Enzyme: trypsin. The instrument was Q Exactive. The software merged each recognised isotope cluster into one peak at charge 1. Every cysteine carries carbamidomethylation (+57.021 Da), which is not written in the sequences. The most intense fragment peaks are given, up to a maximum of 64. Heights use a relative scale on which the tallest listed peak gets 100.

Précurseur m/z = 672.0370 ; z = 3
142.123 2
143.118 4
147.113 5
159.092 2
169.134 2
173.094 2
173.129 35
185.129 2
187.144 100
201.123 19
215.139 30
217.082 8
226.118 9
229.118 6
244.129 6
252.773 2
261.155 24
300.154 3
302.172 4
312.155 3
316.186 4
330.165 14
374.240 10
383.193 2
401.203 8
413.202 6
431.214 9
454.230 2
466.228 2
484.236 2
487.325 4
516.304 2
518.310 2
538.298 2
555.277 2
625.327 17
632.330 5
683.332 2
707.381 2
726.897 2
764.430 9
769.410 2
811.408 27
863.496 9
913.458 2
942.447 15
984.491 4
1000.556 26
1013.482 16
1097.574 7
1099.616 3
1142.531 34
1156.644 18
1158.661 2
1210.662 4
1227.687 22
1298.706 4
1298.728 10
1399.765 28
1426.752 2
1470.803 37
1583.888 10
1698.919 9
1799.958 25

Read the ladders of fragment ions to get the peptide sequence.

In neutral form, the 3+ precursor at m/z 672.0370 has a mass of 2013.089 Da.

y series read C-terminus first; origin at water plus a proton (19.018):
y1 147.113: +128.095 = K
y2 261.155: +114.042 = N
y3 374.240: +113.085 = L/I
y4 487.325: +113.085 = L/I
y6 764.430: +277.105 = perhaps N + Y (order unknown)
y7 863.496: +99.066 = V
y8 1000.556: +137.060 = H
y9 1099.616: +99.060 = V
y10 1156.644: +57.028 = G
y11 1227.687: +71.043 = A
y12 1298.728: +71.041 = A
y13 1399.765: +101.037 = T
y14 1470.803: +71.038 = A
y15 1583.888: +113.085 = L/I
y16 1698.919: +115.031 = D
y17 1799.958: +101.039 = T
Last y ion to MH+: 214.14 = perhaps L/I + T (order unknown)

The b ladder begins at 1.007 (a proton) and is read from the N-terminus:
b2 215.139: +214.132 = perhaps L/I + T (order unknown)
b3 316.186: +101.047 = T
b4 431.214: +115.028 = D

These singly charged ions give only part of the sequence: (214.132 Da)TDLATAAGVHV(277.105 Da)LLNK. Any L could be I.

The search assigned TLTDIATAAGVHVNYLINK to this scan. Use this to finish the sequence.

- TL: calculated 214.132, observed 214.132
- NY: calculated 277.106, observed 277.105
Calculated mass 2013.089 Da; observed 2013.089 Da.

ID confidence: 99%
Assigned peaks:
- y1, 147.11
- y2, 261.16
- y3, 374.24
- y4, 487.33
- y6, 764.43
- y7, 863.50
- y8, 1000.56
- y9, 1099.62
- y10, 1156.64
- y11, 1227.69
- y12, 1298.73
- y13, 1399.77
- y14, 1470.80
- y15, 1583.89
- y16, 1698.92
- y17, 1799.96
- b2, 215.14
- b3, 316.19
- b4, 431.21
- y2-NH3, 244.13
- y11-NH3, 1210.66
- y14-H2O²⁺, 726.90
- b4-H2O, 413.20
- b8-H2O, 769.41
- a2, 187.14
- int AT, 173.09
- int IA, 185.13
- int DI-CO, 201.12
- int TD, 217.08
- int DI, 229.12
- int DIA, 300.15
- int LTD-H2O, 312.16
- int LTD, 330.17
- int TDIA, 401.20